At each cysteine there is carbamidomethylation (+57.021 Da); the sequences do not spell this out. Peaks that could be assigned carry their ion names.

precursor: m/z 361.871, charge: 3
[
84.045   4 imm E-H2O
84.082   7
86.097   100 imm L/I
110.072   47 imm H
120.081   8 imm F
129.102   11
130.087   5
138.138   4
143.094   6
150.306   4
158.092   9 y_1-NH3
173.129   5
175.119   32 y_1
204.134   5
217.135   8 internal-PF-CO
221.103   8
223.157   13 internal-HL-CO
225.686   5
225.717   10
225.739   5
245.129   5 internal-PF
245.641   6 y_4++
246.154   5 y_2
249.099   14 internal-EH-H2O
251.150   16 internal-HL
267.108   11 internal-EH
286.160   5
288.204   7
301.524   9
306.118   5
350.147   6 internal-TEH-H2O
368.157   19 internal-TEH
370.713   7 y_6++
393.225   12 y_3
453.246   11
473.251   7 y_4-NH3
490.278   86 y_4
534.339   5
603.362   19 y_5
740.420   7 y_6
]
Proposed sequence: LTEHLPFAR
Assignment confidence: 0.99
Modified residues: none
Bonds covered: 6 of 8
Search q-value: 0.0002
Protein match: Type VII secretion protein EccCa (eccCa, A0ABY6ID25)
Order taken from the database: L1-E3

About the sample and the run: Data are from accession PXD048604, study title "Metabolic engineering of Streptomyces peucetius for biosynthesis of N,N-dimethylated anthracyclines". Derived from Streptomyces peucetius subsp. caesius. The proteins were cleaved with trypsin. Measured on Q Exactive HF (HCD).